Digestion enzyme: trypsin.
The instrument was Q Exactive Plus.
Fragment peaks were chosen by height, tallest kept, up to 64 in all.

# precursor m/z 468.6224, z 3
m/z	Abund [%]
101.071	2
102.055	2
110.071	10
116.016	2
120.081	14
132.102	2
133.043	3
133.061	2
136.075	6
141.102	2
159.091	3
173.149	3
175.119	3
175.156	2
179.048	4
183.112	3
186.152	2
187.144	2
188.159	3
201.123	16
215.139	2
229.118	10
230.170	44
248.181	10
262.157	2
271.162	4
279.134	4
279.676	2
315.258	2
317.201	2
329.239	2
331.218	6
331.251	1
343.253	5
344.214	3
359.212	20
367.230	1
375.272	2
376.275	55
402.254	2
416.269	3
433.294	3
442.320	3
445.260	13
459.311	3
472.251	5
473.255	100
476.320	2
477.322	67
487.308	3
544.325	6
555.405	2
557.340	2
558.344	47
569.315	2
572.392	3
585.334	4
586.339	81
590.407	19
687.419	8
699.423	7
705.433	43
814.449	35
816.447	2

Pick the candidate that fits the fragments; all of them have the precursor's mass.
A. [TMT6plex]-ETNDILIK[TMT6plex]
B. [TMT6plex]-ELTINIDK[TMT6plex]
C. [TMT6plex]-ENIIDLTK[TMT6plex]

The answer is C.

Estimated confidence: secure, 99%
What each peak is: 102.06 -> imm E, 187.14 -> int(LT-CO), 201.12 -> int(ID-CO), 215.14 -> int(LT), 229.12 -> int(ID), 230.17 -> cleaved tag, 331.22 -> a1, 344.21 -> y4-H2O++, 359.21 -> b1, 376.28 -> y1, 445.26 -> a2, 459.31 -> y2-H2O, 473.26 -> b2, 477.32 -> y2, 558.34 -> a3, 569.32 -> b3-NH3, 572.39 -> y3-H2O, 586.34 -> b3, 590.41 -> y3, 687.42 -> y4-H2O, 699.42 -> b4, 705.43 -> y4, 814.45 -> b5